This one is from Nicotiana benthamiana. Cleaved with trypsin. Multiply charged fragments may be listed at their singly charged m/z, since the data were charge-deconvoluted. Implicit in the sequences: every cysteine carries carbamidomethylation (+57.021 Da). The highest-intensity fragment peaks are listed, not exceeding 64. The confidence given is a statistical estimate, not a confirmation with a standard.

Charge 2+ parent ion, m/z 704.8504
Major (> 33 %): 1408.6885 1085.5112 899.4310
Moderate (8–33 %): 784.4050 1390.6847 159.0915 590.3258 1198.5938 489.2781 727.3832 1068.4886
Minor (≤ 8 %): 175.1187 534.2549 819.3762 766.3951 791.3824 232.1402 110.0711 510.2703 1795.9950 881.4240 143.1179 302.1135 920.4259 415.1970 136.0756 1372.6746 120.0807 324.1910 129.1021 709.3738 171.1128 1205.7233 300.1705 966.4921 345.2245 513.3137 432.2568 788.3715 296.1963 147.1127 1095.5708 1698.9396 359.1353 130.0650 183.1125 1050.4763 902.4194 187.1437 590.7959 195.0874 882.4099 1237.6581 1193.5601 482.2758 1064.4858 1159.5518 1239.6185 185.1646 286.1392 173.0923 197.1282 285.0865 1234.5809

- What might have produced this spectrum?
  [Gln->pyro-Glu]-QVIWDGHTGSIGR
Match probability: 99%

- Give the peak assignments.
  175.12	y(1)
232.14	y(2)
345.22	y(3)
432.26	y(4)
489.28	y(5)
590.33	y(6)
727.38	y(7)
784.41	y(8)
899.43	y(9)
1085.51	y(10)
1198.59	y(11)
324.19	b(3)
510.27	b(4)
819.38	b(7)
920.43	b(8)
1064.49	b(10)
1234.58	b(12)
709.37	y(7)-H2O
766.40	y(8)-H2O
881.42	y(9)-H2O
882.41	y(9)-NH3
1068.49	y(10)-NH3
534.25	y(10)-H2O^2
590.80	y(11)-H2O^2
902.42	b(8)-H2O
1159.55	b(11)-H2O
183.11	a(2)
296.20	a(3)
482.28	a(4)
791.38	a(7)
1408.69	prec
143.12	int. IG-CO
171.11	int. IG
195.09	int. GH
300.17	int. IW
302.11	int. WD
359.14	int. WDG
415.20	int. IWD
110.07	immonium H
159.09	immonium W

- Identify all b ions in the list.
  b3, b4, b7, b8, b10 and b12.